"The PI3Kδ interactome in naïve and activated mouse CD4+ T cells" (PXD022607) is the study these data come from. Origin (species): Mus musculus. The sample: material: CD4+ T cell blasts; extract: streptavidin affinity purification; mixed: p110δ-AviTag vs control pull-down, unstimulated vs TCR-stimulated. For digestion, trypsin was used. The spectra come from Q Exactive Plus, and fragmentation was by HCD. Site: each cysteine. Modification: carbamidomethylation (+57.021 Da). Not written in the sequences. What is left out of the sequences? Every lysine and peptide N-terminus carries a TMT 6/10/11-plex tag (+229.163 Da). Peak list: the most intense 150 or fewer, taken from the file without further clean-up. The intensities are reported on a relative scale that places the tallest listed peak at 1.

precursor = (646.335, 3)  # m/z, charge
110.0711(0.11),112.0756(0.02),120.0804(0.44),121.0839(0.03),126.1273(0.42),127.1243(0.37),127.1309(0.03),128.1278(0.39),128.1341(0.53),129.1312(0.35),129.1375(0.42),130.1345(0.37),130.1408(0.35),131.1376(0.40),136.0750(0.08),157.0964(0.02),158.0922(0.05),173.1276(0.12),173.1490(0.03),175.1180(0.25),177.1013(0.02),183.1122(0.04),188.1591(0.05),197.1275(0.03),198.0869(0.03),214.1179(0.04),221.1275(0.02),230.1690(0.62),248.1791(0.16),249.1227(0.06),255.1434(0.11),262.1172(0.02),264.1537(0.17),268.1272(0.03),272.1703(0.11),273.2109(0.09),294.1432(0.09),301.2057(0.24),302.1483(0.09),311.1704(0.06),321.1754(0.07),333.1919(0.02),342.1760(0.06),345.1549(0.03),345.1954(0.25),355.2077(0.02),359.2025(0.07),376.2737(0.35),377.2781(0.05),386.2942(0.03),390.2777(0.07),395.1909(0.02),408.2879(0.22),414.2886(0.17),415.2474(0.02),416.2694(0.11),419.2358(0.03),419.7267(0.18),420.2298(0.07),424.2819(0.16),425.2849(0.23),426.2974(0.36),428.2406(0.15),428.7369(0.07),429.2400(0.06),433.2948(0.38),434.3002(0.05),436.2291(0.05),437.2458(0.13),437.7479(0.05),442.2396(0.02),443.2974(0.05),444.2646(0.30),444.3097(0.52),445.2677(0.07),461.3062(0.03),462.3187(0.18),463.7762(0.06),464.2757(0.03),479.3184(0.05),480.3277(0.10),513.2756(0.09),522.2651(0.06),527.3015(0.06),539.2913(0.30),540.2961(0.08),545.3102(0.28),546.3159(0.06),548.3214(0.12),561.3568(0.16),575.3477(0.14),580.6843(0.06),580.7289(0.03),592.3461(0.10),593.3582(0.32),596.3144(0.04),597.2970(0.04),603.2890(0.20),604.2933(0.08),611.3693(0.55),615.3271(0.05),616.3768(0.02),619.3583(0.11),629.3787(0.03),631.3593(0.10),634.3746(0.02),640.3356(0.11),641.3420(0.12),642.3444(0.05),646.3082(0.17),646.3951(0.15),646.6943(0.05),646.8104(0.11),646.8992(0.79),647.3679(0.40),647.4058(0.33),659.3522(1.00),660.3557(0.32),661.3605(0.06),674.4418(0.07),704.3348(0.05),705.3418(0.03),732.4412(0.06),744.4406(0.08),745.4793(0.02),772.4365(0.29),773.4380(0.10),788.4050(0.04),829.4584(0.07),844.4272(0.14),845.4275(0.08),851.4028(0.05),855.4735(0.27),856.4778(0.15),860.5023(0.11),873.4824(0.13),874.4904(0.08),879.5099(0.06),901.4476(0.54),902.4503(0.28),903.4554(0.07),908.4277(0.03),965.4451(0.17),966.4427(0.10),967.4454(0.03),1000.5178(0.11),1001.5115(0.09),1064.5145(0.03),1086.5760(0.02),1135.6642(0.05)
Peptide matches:
  DVTNLTVGGFTPM[Oxidation]SPR [99%]
Modified residues: oxidation on M13; Share of listed intensity explained: 54%; Bonds covered: 14 of 15; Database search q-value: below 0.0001; Measured neutral mass: 1935.983 Da; Residues the ladder does not order: P12-M13
Interpreted peaks: y1+ +R = 175.1180, y2+ +P = 272.1703, y3+ +S = 359.2025, y5+ +PM[Oxidation] = 603.2890, y5++ = 302.1483, y6+ +T = 704.3348, y7+ +F = 851.4028, y8+ +G = 908.4277, y9+ +G = 965.4451, y10+ +V = 1064.5145, b1+ +D = 345.1954, b2+ +V = 444.2646, b3+ +T = 545.3102, b4+ +N = 659.3522, b5+ +L = 772.4365, b6+ +T = 873.4824, y1-NH3+ = 158.0922, y2-NH3+ = 255.1434, y3-NH3+ = 342.1760, y4-CH4SO+ = 442.2396, y5-CH4SO+ = 539.2913, y8-CH4SO+ = 844.4272, y9-CH4SO+ = 901.4476, y10-CH4SO+ = 1000.5178, b3-H2O+ = 527.3015, b4-H2O+ = 641.3420, b6-H2O+ = 855.4735, a2+ = 416.2694, a4+ = 631.3593, a5+ = 744.4406, parent-H2O+++ = 640.3356, int VGG = 214.1179, int GGF = 262.1172, Imm-F = 120.0804, intact tag = 230.1690, reporter = 126.1273, reporter = 127.1243, reporter = 127.1309, reporter = 128.1278, reporter = 128.1341, reporter = 129.1312, reporter = 129.1375, reporter = 130.1345, reporter = 130.1408, reporter = 131.1376, Imm-F isotope = 121.0839, b2+ isotope = 445.2677, y5-CH4SO+ isotope = 540.2961, b3+ isotope = 546.3159, y5+ isotope = 604.2933, b4-H2O+ isotope = 642.3444, b4+ isotope = 660.3557, b4+ 2nd isotope = 661.3605, y6+ isotope = 705.3418, b5+ isotope = 773.4380, y8-CH4SO+ isotope = 845.4275, b6-H2O+ isotope = 856.4778, b6+ isotope = 874.4904, y9-CH4SO+ isotope = 902.4503, y9-CH4SO+ 2nd isotope = 903.4554, y9+ isotope = 966.4427, y9+ 2nd isotope = 967.4454